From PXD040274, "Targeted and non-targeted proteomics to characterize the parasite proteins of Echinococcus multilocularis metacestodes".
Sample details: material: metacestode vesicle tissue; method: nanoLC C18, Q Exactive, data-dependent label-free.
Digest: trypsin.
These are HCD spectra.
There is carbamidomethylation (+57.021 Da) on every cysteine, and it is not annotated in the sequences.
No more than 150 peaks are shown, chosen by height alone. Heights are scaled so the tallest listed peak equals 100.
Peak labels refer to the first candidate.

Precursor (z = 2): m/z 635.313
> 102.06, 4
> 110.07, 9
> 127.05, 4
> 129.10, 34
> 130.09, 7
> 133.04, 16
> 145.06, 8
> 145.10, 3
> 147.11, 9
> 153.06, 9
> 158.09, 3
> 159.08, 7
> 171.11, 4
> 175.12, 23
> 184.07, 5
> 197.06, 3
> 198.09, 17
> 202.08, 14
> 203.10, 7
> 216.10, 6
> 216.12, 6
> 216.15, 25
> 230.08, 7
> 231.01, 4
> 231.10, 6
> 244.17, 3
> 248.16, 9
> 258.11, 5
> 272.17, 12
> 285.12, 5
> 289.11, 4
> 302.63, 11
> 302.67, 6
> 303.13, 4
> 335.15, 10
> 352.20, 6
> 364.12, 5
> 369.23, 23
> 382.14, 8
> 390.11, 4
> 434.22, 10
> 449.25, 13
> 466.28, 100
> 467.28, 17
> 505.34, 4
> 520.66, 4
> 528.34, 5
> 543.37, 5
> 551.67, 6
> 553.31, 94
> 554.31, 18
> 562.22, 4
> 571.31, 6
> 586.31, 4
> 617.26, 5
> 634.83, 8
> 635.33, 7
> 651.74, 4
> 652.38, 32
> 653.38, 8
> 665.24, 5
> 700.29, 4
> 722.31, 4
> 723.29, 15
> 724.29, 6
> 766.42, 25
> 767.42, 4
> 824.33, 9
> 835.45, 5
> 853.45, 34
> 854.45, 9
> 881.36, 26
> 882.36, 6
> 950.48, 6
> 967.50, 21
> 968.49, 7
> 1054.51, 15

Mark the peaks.
ion	m/z
y1	175.12
y2	272.17
y3	369.23
y4	466.28
y5	553.31
y6	652.38
y7	766.42
y8	853.45
y9	967.50
b2	145.06
b3	216.10
b4	303.13
y1-NH3	158.09
y3-NH3	352.20
y4-NH3	449.25
y8-H2O	835.45
y9-NH3	950.48
b2-H2O	127.05
b3-H2O	198.09
b4-H2O	285.12
b8-NH3	700.29
internal-SA	159.08
internal-SN-H2O	184.07
internal-SN	202.08
internal-SNS	289.11
y4 isotope	467.28
y6 isotope	653.38
y7 isotope	767.42
y8 isotope	854.45

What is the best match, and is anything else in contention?
GSASNSNVSPPPR
Match probability: 0.99

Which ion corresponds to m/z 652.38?
The peak at m/z 652.38 comes from y6, that is, the last 6 residues (VSPPPR), charge 1+.